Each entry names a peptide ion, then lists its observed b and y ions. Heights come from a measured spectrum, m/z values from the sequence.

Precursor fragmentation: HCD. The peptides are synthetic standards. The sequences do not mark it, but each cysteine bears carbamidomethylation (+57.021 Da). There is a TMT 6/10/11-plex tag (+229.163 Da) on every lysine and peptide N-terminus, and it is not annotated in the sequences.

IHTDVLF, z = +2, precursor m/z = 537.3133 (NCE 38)
166.086	40	y1
279.170	30	y2
343.254	60	b1
348.698	999	b4 2+
398.232	90	b5 2+
480.313	80	b2
581.361	20	b3
696.388	260	b4
795.456	60	b5

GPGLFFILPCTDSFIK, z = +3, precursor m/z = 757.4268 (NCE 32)
376.276	480	y1
489.360	430	y2
554.350	160	b4
598.813	569	y8 2+
636.428	170	y3
655.355	70	y9 2+
701.418	619	b5
723.460	260	y4
838.487	140	y5
848.487	909	b6
939.535	220	y6
961.571	709	b7
1074.655	689	b8
1099.566	110	y7
1196.618	999	y8
1309.702	70	y9

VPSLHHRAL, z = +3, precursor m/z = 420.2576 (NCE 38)
132.102	90	y1
248.653	70	y4 2+
317.183	200	y5 2+
329.239	999	b1
359.240	180	y3
426.291	60	b2
465.767	50	y8 2+
496.299	879	y4
513.323	679	b3
626.407	210	b4
633.358	290	y5
763.466	30	b5
833.474	40	y7

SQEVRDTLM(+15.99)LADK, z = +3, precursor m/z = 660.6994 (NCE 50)
317.202	280	b1
376.276	819	y1
415.240	80	b5 2+
445.261	380	b2
472.754	140	b6 2+
491.303	200	y2
523.277	60	b7 2+
562.340	250	y3
574.303	999	b3
576.313	10	y8 2+
579.819	40	b8 2+
673.372	360	b4
675.424	110	y4
829.473	30	b5
832.448	10	y12 2+
944.500	30	b6
1045.548	20	b7

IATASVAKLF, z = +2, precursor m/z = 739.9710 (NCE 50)
279.170	20	y2
343.254	999	b1
414.291	689	b2
515.339	519	b3
586.376	380	b4
600.889	20	b8 2+
636.428	90	y3
673.408	480	b5
707.465	80	y4
772.477	90	b6
806.534	30	y5
843.514	60	b7
893.566	20	y6

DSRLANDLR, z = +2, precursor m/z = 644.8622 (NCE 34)
175.119	170	y1
288.203	999	y2
345.197	60	b1
472.767	400	y8 2+
501.264	50	b7 2+
557.806	10	b8 2+
588.330	20	b3
701.394	30	y6
944.527	20	y8
1001.521	400	b7
1114.605	30	b8